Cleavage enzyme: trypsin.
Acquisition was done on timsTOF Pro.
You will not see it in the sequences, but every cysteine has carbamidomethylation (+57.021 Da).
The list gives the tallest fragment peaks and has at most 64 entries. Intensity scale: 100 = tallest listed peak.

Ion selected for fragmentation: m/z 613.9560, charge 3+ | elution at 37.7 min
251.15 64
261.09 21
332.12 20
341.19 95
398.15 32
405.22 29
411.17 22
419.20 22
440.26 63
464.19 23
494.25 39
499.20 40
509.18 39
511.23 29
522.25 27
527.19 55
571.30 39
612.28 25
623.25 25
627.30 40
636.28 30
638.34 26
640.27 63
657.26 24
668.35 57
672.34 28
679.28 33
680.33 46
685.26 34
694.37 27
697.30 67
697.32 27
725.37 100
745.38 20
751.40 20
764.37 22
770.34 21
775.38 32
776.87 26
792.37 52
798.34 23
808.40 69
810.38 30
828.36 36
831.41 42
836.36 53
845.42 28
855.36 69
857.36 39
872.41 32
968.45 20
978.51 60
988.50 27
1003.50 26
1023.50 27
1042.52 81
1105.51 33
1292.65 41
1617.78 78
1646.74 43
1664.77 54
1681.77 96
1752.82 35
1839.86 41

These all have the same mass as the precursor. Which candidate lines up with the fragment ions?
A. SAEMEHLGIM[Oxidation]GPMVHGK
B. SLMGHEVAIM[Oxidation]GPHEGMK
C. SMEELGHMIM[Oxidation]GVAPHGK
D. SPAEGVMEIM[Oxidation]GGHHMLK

Answer: A (SAEMEHLGIM[Oxidation]GPMVHGK).

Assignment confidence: 99%
Peak annotations: 341.19 y3; 440.26 y4; 571.30 y5; 668.35 y6; 725.37 y7; 872.41 y8; 1042.52 y10; 1292.65 y12; 776.87 y14²⁺; 1681.77 y15; 1752.82 y16; 685.26 b6; 798.34 b7; 855.36 b8; 968.45 b9; 978.51 y10-CH4SO; 1617.78 y15-CH4SO; 1664.77 y15-NH3; 657.26 a6; 770.34 a7; 1839.86 prec; 398.15 int MEH; 527.19 int EMEH